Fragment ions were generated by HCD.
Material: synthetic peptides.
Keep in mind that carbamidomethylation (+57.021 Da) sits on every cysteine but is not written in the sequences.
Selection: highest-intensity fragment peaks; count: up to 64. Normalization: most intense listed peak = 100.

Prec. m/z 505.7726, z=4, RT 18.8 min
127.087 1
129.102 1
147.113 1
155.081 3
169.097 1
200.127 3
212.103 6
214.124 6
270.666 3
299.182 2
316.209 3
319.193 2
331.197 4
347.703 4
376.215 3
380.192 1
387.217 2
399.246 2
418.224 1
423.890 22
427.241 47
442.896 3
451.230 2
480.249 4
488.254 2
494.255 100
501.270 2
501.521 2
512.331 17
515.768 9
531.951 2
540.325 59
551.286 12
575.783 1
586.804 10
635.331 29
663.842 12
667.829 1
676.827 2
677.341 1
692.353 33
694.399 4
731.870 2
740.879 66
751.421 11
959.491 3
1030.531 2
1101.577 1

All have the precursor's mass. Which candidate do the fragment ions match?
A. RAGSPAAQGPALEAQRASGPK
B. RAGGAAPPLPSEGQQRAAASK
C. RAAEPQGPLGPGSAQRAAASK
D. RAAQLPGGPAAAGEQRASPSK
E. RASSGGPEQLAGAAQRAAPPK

RAAQLPGGPAAAGEQRASPSK, listed as D.

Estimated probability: 99%
Peak labels: 127.087 = int(PG-CO); 129.102 = y1-H2O; 147.113 = y1; 155.081 = int(PG); 169.097 = int(PA); 212.103 = int(PGG); 214.124 = b4^2+; 270.666 = b5^2+; 299.182 = b3; 319.193 = b6^2+; 331.197 = y3; 347.703 = b7^2+; 376.215 = b8^2+; 380.192 = int(PGGPA); 387.217 = y7^2+; 399.246 = a4; 423.890 = y13^3+; 427.241 = b4; 442.896 = y14^3+; 451.230 = int(PGGPAA); 480.249 = y9^2+; 494.255 = y16^3+; 501.270 = precursor-H2O^4+; 501.521 = precursor-NH3^4+; 512.331 = a5; 515.768 = y10^2+; 531.951 = y17^3+; 540.325 = b5; 551.286 = y11^2+; 586.804 = y12^2+; 635.331 = y13^2+; 663.842 = y14^2+; 692.353 = y15^2+; 694.399 = b7; 731.870 = y16-H2O^2+; 740.879 = y16^2+; 751.421 = b8; 959.491 = y9; 1030.531 = y10